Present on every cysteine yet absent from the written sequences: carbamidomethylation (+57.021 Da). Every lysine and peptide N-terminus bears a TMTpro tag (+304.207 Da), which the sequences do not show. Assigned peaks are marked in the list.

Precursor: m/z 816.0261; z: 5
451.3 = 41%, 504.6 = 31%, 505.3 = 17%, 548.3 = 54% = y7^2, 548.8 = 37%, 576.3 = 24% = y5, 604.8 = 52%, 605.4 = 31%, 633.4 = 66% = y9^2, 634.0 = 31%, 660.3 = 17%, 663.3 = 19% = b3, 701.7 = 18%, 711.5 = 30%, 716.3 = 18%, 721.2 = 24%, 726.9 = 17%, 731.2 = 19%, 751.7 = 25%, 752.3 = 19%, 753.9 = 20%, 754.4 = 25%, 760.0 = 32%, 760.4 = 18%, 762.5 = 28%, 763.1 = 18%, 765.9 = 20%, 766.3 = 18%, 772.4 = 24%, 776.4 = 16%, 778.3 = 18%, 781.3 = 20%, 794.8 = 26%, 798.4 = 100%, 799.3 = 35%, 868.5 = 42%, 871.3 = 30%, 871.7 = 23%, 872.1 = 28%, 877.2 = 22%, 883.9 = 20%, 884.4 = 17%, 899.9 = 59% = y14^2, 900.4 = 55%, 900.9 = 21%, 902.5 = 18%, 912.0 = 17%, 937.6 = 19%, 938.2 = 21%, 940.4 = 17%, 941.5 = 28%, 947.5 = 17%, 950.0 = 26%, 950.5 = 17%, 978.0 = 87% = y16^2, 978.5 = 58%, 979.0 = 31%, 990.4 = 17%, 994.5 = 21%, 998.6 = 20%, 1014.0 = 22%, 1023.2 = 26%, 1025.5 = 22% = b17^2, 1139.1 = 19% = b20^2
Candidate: NMITGTSQADCAVLIVAAGVGEFEAGISKN(deam)GQTR with an M+1 precursor [low]
Neutral mass: 4075.094 Da (M+1 peak)

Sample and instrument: Sample organism: Homo sapiens. Sample conditions: material: cultured cells; mixed conditions: mesothelioma patient-derived cell lines 7T, 8T, 13T and healthy primary control cells. Peptides were produced with trypsin as the protease. Instrument and fragmentation method: Orbitrap Fusion Lumos, CID. Expect fragment mass errors of up to 0.5 m/z.